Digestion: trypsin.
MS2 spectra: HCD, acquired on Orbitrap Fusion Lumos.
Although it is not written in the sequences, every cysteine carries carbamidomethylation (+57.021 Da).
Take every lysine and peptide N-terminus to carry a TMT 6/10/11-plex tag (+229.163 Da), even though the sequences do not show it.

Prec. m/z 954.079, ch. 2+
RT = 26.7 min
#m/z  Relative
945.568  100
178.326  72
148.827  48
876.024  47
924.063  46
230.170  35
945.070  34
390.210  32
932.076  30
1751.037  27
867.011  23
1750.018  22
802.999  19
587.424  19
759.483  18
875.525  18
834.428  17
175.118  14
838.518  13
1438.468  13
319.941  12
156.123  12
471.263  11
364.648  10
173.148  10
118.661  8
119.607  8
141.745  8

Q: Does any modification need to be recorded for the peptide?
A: No, none.

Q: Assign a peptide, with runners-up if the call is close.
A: KKETITESAGR
Certainty: firm

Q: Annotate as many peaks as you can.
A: 175.118 is y1; 230.170 is tag ion; 390.210 is y4; 587.424 is b1; 759.483 is b7²⁺; 802.999 is b8²⁺; 834.428 is y8; 838.518 is b9²⁺; 867.011 is b10²⁺; 945.070 is precursor-H2O²⁺; 945.568 is precursor-NH3²⁺

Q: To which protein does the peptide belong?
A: Calcium load-activated calcium channel (TMCO1, Q9UM00), residues 104 to 114.